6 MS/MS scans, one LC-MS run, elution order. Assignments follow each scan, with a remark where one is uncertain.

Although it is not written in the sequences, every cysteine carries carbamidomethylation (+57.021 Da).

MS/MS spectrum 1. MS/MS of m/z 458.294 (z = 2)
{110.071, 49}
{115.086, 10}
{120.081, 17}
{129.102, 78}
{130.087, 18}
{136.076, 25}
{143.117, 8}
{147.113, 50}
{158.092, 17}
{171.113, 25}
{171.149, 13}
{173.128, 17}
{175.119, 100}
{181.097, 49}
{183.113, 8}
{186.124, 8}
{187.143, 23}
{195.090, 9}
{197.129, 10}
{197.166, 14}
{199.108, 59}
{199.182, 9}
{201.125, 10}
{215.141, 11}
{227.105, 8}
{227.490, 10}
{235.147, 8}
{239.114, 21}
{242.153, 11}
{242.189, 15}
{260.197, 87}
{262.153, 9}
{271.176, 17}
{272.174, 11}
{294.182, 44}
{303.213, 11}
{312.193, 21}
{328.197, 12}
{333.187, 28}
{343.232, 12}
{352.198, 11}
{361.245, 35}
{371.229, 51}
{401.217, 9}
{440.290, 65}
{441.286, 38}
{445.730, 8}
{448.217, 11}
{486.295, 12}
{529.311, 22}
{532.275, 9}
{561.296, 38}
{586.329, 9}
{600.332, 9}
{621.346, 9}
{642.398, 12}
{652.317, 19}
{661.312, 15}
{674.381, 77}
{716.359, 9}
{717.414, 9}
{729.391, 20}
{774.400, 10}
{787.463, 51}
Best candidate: KIIGKNSR, tentative
Annotated peaks:
{110.071, 49} = unknown
{115.086, 10} = unknown
{120.081, 17} = unknown
{129.102, 78} = unknown
{130.087, 18} = unknown
{136.076, 25} = unknown
{143.117, 8} = unknown
{147.113, 50} = unknown
{158.092, 17} = y1-NH3
{171.113, 25} = unknown
{171.149, 13} = unknown
{173.128, 17} = unknown
{175.119, 100} = y1
{181.097, 49} = unknown
{183.113, 8} = unknown
{186.124, 8} = unknown
{187.143, 23} = unknown
{195.090, 9} = unknown
{197.129, 10} = unknown
{197.166, 14} = unknown
{199.108, 59} = unknown
{199.182, 9} = unknown
{201.125, 10} = unknown
{215.141, 11} = unknown
{227.105, 8} = unknown
{227.490, 10} = unknown
{235.147, 8} = unknown
{239.114, 21} = unknown
{242.153, 11} = unknown
{242.189, 15} = b2
{260.197, 87} = unknown
{262.153, 9} = y2
{271.176, 17} = unknown
{272.174, 11} = unknown
{294.182, 44} = unknown
{303.213, 11} = unknown
{312.193, 21} = unknown
{328.197, 12} = unknown
{333.187, 28} = unknown
{343.232, 12} = unknown
{352.198, 11} = unknown
{361.245, 35} = unknown
{371.229, 51} = b7++
{401.217, 9} = unknown
{440.290, 65} = unknown
{441.286, 38} = unknown
{445.730, 8} = unknown
{448.217, 11} = unknown
{486.295, 12} = unknown
{529.311, 22} = unknown
{532.275, 9} = unknown
{561.296, 38} = y5
{586.329, 9} = unknown
{600.332, 9} = unknown
{621.346, 9} = unknown
{642.398, 12} = unknown
{652.317, 19} = unknown
{661.312, 15} = unknown
{674.381, 77} = y6
{716.359, 9} = unknown
{717.414, 9} = unknown
{729.391, 20} = unknown
{774.400, 10} = unknown
{787.463, 51} = y7

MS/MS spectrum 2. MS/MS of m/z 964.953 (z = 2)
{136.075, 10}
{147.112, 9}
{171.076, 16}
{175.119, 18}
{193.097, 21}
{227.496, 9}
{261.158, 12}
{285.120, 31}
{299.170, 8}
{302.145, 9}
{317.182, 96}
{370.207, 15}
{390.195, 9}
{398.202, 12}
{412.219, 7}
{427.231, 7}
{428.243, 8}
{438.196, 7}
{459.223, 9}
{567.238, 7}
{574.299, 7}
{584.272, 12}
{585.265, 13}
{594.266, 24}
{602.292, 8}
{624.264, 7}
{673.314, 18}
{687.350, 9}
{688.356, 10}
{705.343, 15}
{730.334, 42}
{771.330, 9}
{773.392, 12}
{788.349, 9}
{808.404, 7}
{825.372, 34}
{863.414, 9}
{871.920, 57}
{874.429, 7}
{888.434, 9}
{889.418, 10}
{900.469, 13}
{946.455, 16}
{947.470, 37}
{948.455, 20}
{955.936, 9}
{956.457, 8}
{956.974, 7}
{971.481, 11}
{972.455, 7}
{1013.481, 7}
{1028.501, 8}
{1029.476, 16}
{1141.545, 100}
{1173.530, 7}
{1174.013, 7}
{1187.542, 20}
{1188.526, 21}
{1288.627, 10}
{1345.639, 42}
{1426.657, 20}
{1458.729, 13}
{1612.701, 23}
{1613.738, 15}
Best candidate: GEP[+15.9949]GNIGFP[+15.9949]GP[+15.9949]KGPSGDP[+15.9949]GK, leaning
Annotated peaks:
{136.075, 10} = unknown
{147.112, 9} = y1
{171.076, 16} = int. P[+15.9949]G
{175.119, 18} = unknown
{193.097, 21} = unknown
{227.496, 9} = unknown
{261.158, 12} = unknown
{285.120, 31} = int. P[+15.9949]GN
{299.170, 8} = y3-H2O
{302.145, 9} = unknown
{317.182, 96} = y3
{370.207, 15} = int. KGPS
{390.195, 9} = unknown
{398.202, 12} = int. P[+15.9949]GNI
{412.219, 7} = int. P[+15.9949]GP[+15.9949]K
{427.231, 7} = unknown
{428.243, 8} = unknown
{438.196, 7} = unknown
{459.223, 9} = unknown
{567.238, 7} = b6-NH3
{574.299, 7} = unknown
{584.272, 12} = b6
{585.265, 13} = unknown
{594.266, 24} = unknown
{602.292, 8} = int. P[+15.9949]GNIGF
{624.264, 7} = b7-NH3
{673.314, 18} = y7
{687.350, 9} = unknown
{688.356, 10} = unknown
{705.343, 15} = unknown
{730.334, 42} = y8
{771.330, 9} = b8-NH3
{773.392, 12} = unknown
{788.349, 9} = b8
{808.404, 7} = unknown
{825.372, 34} = unknown
{863.414, 9} = y18-NH3++
{871.920, 57} = y18++
{874.429, 7} = unknown
{888.434, 9} = unknown
{889.418, 10} = unknown
{900.469, 13} = unknown
{946.455, 16} = unknown
{947.470, 37} = unknown
{948.455, 20} = unknown
{955.936, 9} = p-H2O++
{956.457, 8} = p-NH3++
{956.974, 7} = unknown
{971.481, 11} = y10
{972.455, 7} = unknown
{1013.481, 7} = unknown
{1028.501, 8} = y11
{1029.476, 16} = unknown
{1141.545, 100} = y12
{1173.530, 7} = unknown
{1174.013, 7} = unknown
{1187.542, 20} = unknown
{1188.526, 21} = unknown
{1288.627, 10} = y13
{1345.639, 42} = y14
{1426.657, 20} = unknown
{1458.729, 13} = y15
{1612.701, 23} = b17
{1613.738, 15} = unknown

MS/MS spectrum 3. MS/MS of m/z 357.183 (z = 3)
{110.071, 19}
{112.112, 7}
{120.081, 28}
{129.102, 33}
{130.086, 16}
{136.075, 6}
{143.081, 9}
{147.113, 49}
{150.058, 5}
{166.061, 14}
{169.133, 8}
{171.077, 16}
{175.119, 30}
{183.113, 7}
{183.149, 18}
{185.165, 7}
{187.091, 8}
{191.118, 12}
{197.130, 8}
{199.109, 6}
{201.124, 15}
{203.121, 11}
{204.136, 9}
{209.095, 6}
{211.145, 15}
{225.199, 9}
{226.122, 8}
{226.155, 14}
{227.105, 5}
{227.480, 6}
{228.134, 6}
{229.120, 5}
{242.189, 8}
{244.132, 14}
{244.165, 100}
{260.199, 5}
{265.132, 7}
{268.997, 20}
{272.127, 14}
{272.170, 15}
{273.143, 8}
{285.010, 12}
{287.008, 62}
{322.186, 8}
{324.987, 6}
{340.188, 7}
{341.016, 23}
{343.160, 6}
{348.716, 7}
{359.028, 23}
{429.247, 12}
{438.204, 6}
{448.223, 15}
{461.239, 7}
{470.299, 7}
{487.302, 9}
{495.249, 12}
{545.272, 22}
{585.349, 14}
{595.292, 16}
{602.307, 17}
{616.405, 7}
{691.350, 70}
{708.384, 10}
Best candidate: QETLGHEPR isolated at M+3, tentative
Annotated peaks:
{110.071, 19} = immonium H
{112.112, 7} = unknown
{120.081, 28} = unknown
{129.102, 33} = unknown
{130.086, 16} = unknown
{136.075, 6} = unknown
{143.081, 9} = unknown
{147.113, 49} = unknown
{150.058, 5} = unknown
{166.061, 14} = unknown
{169.133, 8} = unknown
{171.077, 16} = unknown
{175.119, 30} = y1
{183.113, 7} = unknown
{183.149, 18} = unknown
{185.165, 7} = unknown
{187.091, 8} = unknown
{191.118, 12} = unknown
{197.130, 8} = unknown
{199.109, 6} = unknown
{201.124, 15} = unknown
{203.121, 11} = unknown
{204.136, 9} = unknown
{209.095, 6} = unknown
{211.145, 15} = unknown
{225.199, 9} = unknown
{226.122, 8} = unknown
{226.155, 14} = unknown
{227.105, 5} = unknown
{227.480, 6} = unknown
{228.134, 6} = unknown
{229.120, 5} = unknown
{242.189, 8} = unknown
{244.132, 14} = unknown
{244.165, 100} = unknown
{260.199, 5} = unknown
{265.132, 7} = unknown
{268.997, 20} = unknown
{272.127, 14} = unknown
{272.170, 15} = y2
{273.143, 8} = unknown
{285.010, 12} = unknown
{287.008, 62} = unknown
{322.186, 8} = unknown
{324.987, 6} = unknown
{340.188, 7} = unknown
{341.016, 23} = unknown
{343.160, 6} = unknown
{348.716, 7} = unknown
{359.028, 23} = unknown
{429.247, 12} = unknown
{438.204, 6} = b8-NH3++
{448.223, 15} = unknown
{461.239, 7} = unknown
{470.299, 7} = unknown
{487.302, 9} = unknown
{495.249, 12} = unknown
{545.272, 22} = unknown
{585.349, 14} = unknown
{595.292, 16} = y5
{602.307, 17} = unknown
{616.405, 7} = unknown
{691.350, 70} = y6-NH3
{708.384, 10} = y6

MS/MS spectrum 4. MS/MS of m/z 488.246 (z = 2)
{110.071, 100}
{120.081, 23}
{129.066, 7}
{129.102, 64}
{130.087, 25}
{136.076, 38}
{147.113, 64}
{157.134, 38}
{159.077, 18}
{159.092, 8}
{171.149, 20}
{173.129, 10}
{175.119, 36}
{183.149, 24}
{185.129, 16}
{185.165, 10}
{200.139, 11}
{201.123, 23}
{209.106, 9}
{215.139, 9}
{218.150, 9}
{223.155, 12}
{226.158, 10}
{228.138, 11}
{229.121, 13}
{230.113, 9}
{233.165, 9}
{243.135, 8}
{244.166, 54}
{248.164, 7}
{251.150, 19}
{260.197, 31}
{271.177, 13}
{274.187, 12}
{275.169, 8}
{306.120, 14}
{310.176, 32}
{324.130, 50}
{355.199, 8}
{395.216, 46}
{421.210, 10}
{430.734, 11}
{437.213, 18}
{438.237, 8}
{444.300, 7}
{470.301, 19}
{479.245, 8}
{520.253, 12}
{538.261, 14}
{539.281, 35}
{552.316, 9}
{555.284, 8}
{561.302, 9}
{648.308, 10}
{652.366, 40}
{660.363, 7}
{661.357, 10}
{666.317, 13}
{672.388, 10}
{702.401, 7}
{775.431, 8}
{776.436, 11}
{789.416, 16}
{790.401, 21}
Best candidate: DAHLTQYK, confident
Bonds covered: 7 of 7
Residues the ladder does not order: none
Annotated peaks:
{110.071, 100} = immonium H
{120.081, 23} = unknown
{129.066, 7} = unknown
{129.102, 64} = y1-H2O
{130.087, 25} = y1-NH3
{136.076, 38} = immonium Y
{147.113, 64} = y1
{157.134, 38} = unknown
{159.077, 18} = a2
{159.092, 8} = unknown
{171.149, 20} = unknown
{173.129, 10} = unknown
{175.119, 36} = unknown
{183.149, 24} = unknown
{185.129, 16} = unknown
{185.165, 10} = unknown
{200.139, 11} = unknown
{201.123, 23} = unknown
{209.106, 9} = unknown
{215.139, 9} = int. LT
{218.150, 9} = unknown
{223.155, 12} = int. HL-CO
{226.158, 10} = unknown
{228.138, 11} = unknown
{229.121, 13} = unknown
{230.113, 9} = int. TQ
{233.165, 9} = unknown
{243.135, 8} = unknown
{244.166, 54} = unknown
{248.164, 7} = unknown
{251.150, 19} = int. HL
{260.197, 31} = unknown
{271.177, 13} = unknown
{274.187, 12} = unknown
{275.169, 8} = unknown
{306.120, 14} = b3-H2O
{310.176, 32} = y2
{324.130, 50} = b3
{355.199, 8} = unknown
{395.216, 46} = y6++
{421.210, 10} = y3-NH3
{430.734, 11} = y7++
{437.213, 18} = b4
{438.237, 8} = y3
{444.300, 7} = unknown
{470.301, 19} = unknown
{479.245, 8} = p-H2O++
{520.253, 12} = b5-H2O
{538.261, 14} = b5
{539.281, 35} = y4
{552.316, 9} = unknown
{555.284, 8} = unknown
{561.302, 9} = unknown
{648.308, 10} = b6-H2O
{652.366, 40} = y5
{660.363, 7} = unknown
{661.357, 10} = unknown
{666.317, 13} = b6
{672.388, 10} = unknown
{702.401, 7} = unknown
{775.431, 8} = unknown
{776.436, 11} = unknown
{789.416, 16} = unknown
{790.401, 21} = unknown

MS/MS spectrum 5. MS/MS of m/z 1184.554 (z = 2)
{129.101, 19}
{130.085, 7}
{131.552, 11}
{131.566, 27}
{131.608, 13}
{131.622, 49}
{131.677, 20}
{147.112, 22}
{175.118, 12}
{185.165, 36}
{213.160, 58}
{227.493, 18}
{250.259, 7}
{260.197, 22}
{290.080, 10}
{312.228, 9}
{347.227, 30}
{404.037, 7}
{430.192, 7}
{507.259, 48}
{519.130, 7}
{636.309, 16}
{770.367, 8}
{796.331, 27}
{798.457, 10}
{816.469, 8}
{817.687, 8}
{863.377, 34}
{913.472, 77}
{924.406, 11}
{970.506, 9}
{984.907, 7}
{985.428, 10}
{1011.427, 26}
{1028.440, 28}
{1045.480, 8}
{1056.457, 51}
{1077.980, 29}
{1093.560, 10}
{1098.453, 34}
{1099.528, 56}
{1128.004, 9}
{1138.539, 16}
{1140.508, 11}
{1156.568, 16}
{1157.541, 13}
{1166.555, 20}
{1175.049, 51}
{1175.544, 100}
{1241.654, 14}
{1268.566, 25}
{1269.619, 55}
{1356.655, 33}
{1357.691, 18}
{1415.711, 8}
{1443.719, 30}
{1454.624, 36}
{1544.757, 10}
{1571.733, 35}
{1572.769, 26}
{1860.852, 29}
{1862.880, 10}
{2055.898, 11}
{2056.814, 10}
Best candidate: LVVSGADRDGEGLSSQCECSIK isolated at M+1, confident
Bonds covered: 18 of 21
Species: Bos taurus
Residues the ladder does not order: L1-V2, G5-D7
Annotated peaks:
{129.101, 19} = y1-H2O
{130.085, 7} = y1-NH3
{131.552, 11} = unknown
{131.566, 27} = unknown
{131.608, 13} = unknown
{131.622, 49} = unknown
{131.677, 20} = unknown
{147.112, 22} = y1
{175.118, 12} = unknown
{185.165, 36} = a2
{213.160, 58} = b2
{227.493, 18} = unknown
{250.259, 7} = unknown
{260.197, 22} = y2
{290.080, 10} = int. CE
{312.228, 9} = b3
{347.227, 30} = y3
{404.037, 7} = unknown
{430.192, 7} = unknown
{507.259, 48} = y4
{519.130, 7} = unknown
{636.309, 16} = y5
{770.367, 8} = unknown
{796.331, 27} = y6
{798.457, 10} = b8
{816.469, 8} = unknown
{817.687, 8} = unknown
{863.377, 34} = y15++
{913.472, 77} = b9
{924.406, 11} = y7
{970.506, 9} = b10
{984.907, 7} = y18++
{985.428, 10} = unknown
{1011.427, 26} = y8
{1028.440, 28} = y19++
{1045.480, 8} = unknown
{1056.457, 51} = unknown
{1077.980, 29} = y20++
{1093.560, 10} = unknown
{1098.453, 34} = y9
{1099.528, 56} = b11
{1128.004, 9} = unknown
{1138.539, 16} = b12-H2O
{1140.508, 11} = unknown
{1156.568, 16} = b12
{1157.541, 13} = unknown
{1166.555, 20} = unknown
{1175.049, 51} = p-H2O++
{1175.544, 100} = p-NH3++
{1241.654, 14} = a13
{1268.566, 25} = y11
{1269.619, 55} = b13
{1356.655, 33} = b14
{1357.691, 18} = unknown
{1415.711, 8} = a15
{1443.719, 30} = b15
{1454.624, 36} = y13
{1544.757, 10} = unknown
{1571.733, 35} = unknown
{1572.769, 26} = unknown
{1860.852, 29} = b18
{1862.880, 10} = unknown
{2055.898, 11} = y19
{2056.814, 10} = unknown

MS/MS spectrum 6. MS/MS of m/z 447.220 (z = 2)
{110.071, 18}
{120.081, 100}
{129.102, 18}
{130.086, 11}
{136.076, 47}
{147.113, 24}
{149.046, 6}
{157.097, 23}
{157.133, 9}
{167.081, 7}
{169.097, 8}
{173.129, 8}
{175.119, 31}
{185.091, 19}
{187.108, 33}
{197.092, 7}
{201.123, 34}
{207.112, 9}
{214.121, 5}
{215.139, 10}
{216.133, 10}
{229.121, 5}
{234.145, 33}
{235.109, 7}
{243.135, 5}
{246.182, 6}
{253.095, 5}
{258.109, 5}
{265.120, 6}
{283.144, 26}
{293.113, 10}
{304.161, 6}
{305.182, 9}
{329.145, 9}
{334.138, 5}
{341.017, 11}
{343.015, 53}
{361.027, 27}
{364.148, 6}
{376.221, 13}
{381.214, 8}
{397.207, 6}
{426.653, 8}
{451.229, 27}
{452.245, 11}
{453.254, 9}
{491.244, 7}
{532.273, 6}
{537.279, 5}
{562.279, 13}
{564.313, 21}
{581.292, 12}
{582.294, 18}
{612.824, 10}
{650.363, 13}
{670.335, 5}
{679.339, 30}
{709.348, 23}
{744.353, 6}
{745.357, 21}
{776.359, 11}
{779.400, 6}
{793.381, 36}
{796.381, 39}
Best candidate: PSFADAASK, confident
Bonds covered: 8 of 8
Species: Bos taurus
Residues the ladder does not order: none
Annotated peaks:
{110.071, 18} = unknown
{120.081, 100} = immonium F
{129.102, 18} = y1-H2O
{130.086, 11} = y1-NH3
{136.076, 47} = unknown
{147.113, 24} = y1
{149.046, 6} = unknown
{157.097, 23} = a2
{157.133, 9} = unknown
{167.081, 7} = b2-H2O
{169.097, 8} = unknown
{173.129, 8} = unknown
{175.119, 31} = unknown
{185.091, 19} = b2
{187.108, 33} = unknown
{197.092, 7} = unknown
{201.123, 34} = unknown
{207.112, 9} = unknown
{214.121, 5} = unknown
{215.139, 10} = unknown
{216.133, 10} = y2-H2O
{229.121, 5} = unknown
{234.145, 33} = y2
{235.109, 7} = unknown
{243.135, 5} = unknown
{246.182, 6} = unknown
{253.095, 5} = unknown
{258.109, 5} = int. ADA
{265.120, 6} = unknown
{283.144, 26} = unknown
{293.113, 10} = unknown
{304.161, 6} = a3
{305.182, 9} = y3
{329.145, 9} = int. ADAA
{334.138, 5} = int. FAD
{341.017, 11} = unknown
{343.015, 53} = unknown
{361.027, 27} = unknown
{364.148, 6} = unknown
{376.221, 13} = y4
{381.214, 8} = unknown
{397.207, 6} = unknown
{426.653, 8} = unknown
{451.229, 27} = unknown
{452.245, 11} = unknown
{453.254, 9} = unknown
{491.244, 7} = y5
{532.273, 6} = unknown
{537.279, 5} = unknown
{562.279, 13} = y6
{564.313, 21} = unknown
{581.292, 12} = unknown
{582.294, 18} = unknown
{612.824, 10} = unknown
{650.363, 13} = unknown
{670.335, 5} = unknown
{679.339, 30} = unknown
{709.348, 23} = y7
{744.353, 6} = unknown
{745.357, 21} = unknown
{776.359, 11} = unknown
{779.400, 6} = unknown
{793.381, 36} = unknown
{796.381, 39} = y8

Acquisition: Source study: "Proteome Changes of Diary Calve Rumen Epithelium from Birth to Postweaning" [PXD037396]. Sample from Bos taurus. The study follows how the rumen epithelium of dairy calves changes in protein make-up from birth to after weaning. Male Holstein calves were sampled at day 0, 30, 60 and 90 of age, five per age. Their rumen epithelium was profiled by label-free shotgun proteomics. Sample conditions: strain: Holstein; material: rumen epithelium. Peptides were produced with trypsin as the protease. Fragment spectra were generated by HCD and measured on Q Exactive HF.